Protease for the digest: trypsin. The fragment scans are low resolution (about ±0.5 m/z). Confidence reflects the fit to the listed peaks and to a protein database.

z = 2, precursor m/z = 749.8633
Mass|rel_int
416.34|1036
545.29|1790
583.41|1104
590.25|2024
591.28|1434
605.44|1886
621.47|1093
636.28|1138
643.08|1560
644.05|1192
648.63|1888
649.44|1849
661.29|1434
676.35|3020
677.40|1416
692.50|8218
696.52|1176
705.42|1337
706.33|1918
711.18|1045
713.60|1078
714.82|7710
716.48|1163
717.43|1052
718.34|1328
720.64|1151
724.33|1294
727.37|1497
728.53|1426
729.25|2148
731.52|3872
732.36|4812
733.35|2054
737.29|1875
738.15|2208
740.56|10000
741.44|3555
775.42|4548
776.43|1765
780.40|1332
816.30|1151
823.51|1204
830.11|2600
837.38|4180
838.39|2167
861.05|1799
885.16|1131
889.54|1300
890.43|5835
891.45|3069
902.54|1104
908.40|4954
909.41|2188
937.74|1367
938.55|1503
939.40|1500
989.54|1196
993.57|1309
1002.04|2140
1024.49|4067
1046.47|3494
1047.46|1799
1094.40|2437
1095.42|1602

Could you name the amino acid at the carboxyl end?
K (lysine).

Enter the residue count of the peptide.
Residues: 13.

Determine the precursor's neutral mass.
A neutral mass of 1497.712 Da follows from (m/z − 1.00728) × 2.

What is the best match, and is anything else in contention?
DSSYGVDVMELRK (confidence 0.99)

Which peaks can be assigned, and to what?
y3 at 416.34, y4 at 545.29, y10 2+ at 605.44, y5 at 676.35, y5 iso1 at 677.40, y12 2+ at 692.50, b7-H2O at 706.33, b7 at 724.33, prec-H2O 2+ at 740.56, y6 at 775.42, y6 iso1 at 776.43, b8 at 823.51, y7 at 890.43, y7 iso1 at 891.45, y8 at 989.54, y9 at 1046.47, y9 iso1 at 1047.46

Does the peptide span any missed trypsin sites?
Missed cleavage count: 1; located after R12.

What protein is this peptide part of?
Calcium-transporting ATPase (CGI_10023684, K1QZU8), residues 16 to 28; number of other genes with the same peptide: 1.